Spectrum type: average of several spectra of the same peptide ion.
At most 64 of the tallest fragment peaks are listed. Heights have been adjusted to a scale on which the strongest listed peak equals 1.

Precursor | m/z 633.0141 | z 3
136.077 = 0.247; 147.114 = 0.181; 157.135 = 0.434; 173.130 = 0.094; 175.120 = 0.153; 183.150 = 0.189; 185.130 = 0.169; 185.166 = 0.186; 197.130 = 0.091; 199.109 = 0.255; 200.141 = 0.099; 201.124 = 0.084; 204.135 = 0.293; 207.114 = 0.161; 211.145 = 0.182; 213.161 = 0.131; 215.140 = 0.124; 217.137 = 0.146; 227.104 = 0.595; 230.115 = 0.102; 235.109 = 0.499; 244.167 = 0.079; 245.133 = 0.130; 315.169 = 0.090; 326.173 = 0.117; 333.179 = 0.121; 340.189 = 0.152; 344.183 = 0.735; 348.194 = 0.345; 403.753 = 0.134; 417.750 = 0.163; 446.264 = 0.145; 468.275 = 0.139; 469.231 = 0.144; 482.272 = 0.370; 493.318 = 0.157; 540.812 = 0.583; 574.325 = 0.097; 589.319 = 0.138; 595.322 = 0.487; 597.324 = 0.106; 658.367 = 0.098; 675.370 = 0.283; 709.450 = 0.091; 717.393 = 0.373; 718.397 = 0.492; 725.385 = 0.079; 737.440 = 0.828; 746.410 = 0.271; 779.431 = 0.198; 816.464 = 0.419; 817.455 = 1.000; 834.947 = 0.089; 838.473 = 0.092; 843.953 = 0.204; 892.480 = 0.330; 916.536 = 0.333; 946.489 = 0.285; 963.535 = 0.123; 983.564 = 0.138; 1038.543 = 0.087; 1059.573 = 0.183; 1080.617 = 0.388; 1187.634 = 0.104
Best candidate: IPELEKQLEAATQLEGK, almost certain, 99%
Modified residues: none; Cleavages seen: 14 of 16; Organism: Escherichia coli
Peak annotations: 147.114 is y1 | 183.150 is a2 | 204.135 is y2 | 211.145 is b2 | 315.169 is y3-H2O | 333.179 is y3 | 340.189 is b3 | 446.264 is y4 | 469.231 is internal PELE | 574.325 is y5 | 595.322 is y16³⁺ | 597.324 is internal PELEK | 658.367 is y12²⁺ | 675.370 is y6 | 717.393 is b13-H2O²⁺ | 725.385 is internal PELEKQ | 746.410 is y7 | 779.431 is y14²⁺ | 834.947 is y15-H2O²⁺ | 838.473 is b7 | 843.953 is y15²⁺ | 892.480 is y16²⁺ | 946.489 is y9 | 1059.573 is y10 | 1187.634 is y11

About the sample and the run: The sample was sourced from Escherichia coli. For these spectra the fragmentation method was HCD.